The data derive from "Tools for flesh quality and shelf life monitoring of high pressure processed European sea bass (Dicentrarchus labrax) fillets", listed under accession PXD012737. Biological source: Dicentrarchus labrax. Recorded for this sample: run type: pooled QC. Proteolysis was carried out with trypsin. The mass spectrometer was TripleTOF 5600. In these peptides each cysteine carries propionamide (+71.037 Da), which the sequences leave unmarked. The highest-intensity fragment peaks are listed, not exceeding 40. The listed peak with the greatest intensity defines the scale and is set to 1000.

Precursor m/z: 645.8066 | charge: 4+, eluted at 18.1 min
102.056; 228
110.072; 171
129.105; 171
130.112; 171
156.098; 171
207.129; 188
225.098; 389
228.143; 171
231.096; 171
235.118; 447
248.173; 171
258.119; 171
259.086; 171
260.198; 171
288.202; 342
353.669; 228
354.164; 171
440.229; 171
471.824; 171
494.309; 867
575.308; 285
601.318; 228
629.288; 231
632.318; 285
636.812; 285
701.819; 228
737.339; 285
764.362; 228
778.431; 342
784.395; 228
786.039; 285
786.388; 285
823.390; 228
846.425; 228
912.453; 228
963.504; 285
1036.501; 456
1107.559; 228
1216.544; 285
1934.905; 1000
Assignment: SHKSEHFEAYADAAEEFHPHIK (high)
Molecular formula: C116H162N32O36
Calculated monoisotopic mass: 2579.1829 Da
Intensity explained: 37%
Bonds covered: 10 of 21
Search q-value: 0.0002
Taxon: Dicentrarchus labrax
Neutral mass: 2579.197 Da
What each peak is: y2 260.198; y4 494.309; y6 778.431; y8 1036.501; y9 1107.559; y13^2 764.362; y20^3 786.039; b2 225.098; b4 440.229; b6^2 353.669; b10 1216.544; imm(E) 102.056; imm(H) 110.072